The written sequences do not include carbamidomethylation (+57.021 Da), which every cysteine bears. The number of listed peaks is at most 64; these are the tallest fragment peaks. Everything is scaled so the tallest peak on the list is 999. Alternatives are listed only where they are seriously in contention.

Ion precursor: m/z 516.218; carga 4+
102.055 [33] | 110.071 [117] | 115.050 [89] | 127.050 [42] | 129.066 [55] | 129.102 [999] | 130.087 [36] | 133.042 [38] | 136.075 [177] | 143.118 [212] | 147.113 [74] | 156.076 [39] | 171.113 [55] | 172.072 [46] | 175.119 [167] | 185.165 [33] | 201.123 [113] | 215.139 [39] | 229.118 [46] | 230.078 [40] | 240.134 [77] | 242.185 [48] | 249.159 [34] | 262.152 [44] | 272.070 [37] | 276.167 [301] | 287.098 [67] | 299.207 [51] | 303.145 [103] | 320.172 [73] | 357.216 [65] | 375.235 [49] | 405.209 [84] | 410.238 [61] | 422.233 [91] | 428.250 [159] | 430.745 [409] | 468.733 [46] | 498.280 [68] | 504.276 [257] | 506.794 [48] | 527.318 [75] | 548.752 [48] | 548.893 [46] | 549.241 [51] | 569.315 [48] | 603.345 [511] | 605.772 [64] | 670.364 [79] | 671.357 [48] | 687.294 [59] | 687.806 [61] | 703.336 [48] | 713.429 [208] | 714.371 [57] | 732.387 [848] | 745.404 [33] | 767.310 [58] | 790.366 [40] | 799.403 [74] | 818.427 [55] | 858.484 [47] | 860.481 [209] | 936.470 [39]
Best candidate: GGGDIECYNCHETGHISR (confidence 0.99)
Mods: only the fixed ones
Elemental formula: C82H124N28O31S2
Calculated monoisotopic mass: 2060.8429 Da
Cleavages seen: 13 of 17
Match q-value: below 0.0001
Protein: CCHC-type domain-containing protein (DPMN_000110, A0A9D4RP81)
Residues: 106-123
Precursor neutral mass: 2060.843 Da
Identified fragments:
* 102.06 = E immonium
* 110.07 = H immonium
* 115.05 = b2
* 133.04 = C(cam) immonium
* 136.08 = Y immonium
* 172.07 = b3
* 175.12 = y1
* 262.15 = y2
* 287.10 = b4
* 375.24 = y3
* 468.73 = y8²⁺
* 548.75 = y9²⁺
* 569.32 = y5
* 605.77 = y10²⁺
* 670.36 = y6
* 767.31 = y12²⁺
* 799.40 = y7
* 936.47 = y8

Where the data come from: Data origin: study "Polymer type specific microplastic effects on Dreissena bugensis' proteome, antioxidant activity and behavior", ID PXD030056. The sample material stems from Dreissena rostriformis bugensis. Quagga mussels (Dreissena bugensis) were exposed for nine days to microplastic particles of polyamide, polyethylene terephthalate, polystyrene or polylactic acid, or to ground mussel shell as a natural particle control. Behaviour, antioxidant enzyme activity and the digestive gland proteome were compared between exposure groups. The sample: material: digestive gland. Proteins were digested with trypsin. The peptides were measured on Q Exactive HF-X.